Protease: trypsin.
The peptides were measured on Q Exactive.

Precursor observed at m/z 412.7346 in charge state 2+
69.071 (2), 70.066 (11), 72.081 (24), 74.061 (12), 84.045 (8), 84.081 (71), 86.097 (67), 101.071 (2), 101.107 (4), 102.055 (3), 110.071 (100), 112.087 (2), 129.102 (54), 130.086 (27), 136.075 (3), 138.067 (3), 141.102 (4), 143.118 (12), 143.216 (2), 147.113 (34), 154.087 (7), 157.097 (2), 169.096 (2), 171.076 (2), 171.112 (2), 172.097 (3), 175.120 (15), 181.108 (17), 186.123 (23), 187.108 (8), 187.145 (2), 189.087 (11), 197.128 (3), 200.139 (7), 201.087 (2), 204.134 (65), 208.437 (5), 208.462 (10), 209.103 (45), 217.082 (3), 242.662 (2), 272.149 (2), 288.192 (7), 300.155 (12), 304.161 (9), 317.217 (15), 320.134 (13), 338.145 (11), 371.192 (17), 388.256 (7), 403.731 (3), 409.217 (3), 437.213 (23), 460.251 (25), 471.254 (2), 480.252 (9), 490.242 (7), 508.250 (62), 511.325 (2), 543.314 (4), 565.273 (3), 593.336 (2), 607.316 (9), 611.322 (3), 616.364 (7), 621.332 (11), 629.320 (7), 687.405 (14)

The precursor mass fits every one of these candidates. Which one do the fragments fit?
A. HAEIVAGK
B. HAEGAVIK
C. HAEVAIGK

Answer: C (HAEVAIGK). Tally of matched b and y ions: 7 for A, 6 for B and 11 for C.

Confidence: confident
Peak annotations: y1 147.113, y2 204.134, y3 317.217, y4 388.256, y6 616.364, y7 687.405, b2 209.103, b3 338.145, b4 437.213, b5 508.250, b6 621.332, y1-H2O 129.102, y1-NH3 130.086, y2-H2O 186.123, y2-NH3 187.108, b3-H2O 320.134, b5-H2O 490.242, a2 181.108, a4 409.217, a5 480.252, a6 593.336, precursor-H2O++ 403.731, int VA-CO 143.118, int VA 171.112, int AE 201.087, int AEV 300.155, int AEVA 371.192, Imm-V 72.081, Imm-E-H2O 84.045, Imm-K-NH3 84.081, Imm-L/I 86.097, Imm-K 101.107, Imm-E 102.055, Imm-H 110.071